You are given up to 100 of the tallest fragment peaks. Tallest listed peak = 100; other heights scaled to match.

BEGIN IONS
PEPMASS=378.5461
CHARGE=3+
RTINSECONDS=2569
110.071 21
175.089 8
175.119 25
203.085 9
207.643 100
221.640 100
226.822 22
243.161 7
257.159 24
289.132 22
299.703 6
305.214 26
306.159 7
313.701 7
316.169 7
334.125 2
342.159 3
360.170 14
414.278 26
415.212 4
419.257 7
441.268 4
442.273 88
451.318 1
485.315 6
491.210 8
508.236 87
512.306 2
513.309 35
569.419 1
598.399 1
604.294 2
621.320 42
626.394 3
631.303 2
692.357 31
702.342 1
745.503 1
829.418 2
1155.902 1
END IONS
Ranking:
#1 (tmtpro)-HALMAMR: 0.99
Modifications: a TMTpro tag on the N-terminus | Calculated mass: 1132.6170 Da | Source protein: Tryptophan 2,3-dioxygenase (kynA, Q6MM37) | Position in protein: 295-301 | Protein's organism: Bdellovibrio bacteriovorus | Precursor neutral mass: 1132.616 Da | Order not fixed by the main ion series: M4-A5
Annotated peaks:
| m/z | ion |
|---|---|
| 110.071 | Imm-H |
| 175.089 | int MA-CO |
| 175.119 | y1 |
| 203.085 | int MA |
| 221.640 | b1++ |
| 257.159 | b2++ |
| 289.132 | y2-NH3 |
| 305.214 | intact tag |
| 306.159 | y2 |
| 313.701 | b3++ |
| 316.169 | int ALM |
| 334.125 | int MAM |
| 360.170 | y3-NH3 |
| 414.278 | a1 |
| 442.273 | b1 |
| 485.315 | a2 |
| 491.210 | y4-NH3 |
| 508.236 | y4 |
| 513.309 | b2 |
| 598.399 | a3 |
| 604.294 | y5-NH3 |
| 621.320 | y5 |
| 626.394 | b3 |
| 692.357 | y6 |

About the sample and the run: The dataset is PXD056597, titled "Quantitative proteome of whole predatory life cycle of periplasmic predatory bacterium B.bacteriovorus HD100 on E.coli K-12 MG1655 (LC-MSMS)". The sample was sourced from Bdellovibrio bacteriovorus HD100. Protease for the digest: trypsin. Tandem mass spectra were obtained on Orbitrap Fusion Lumos.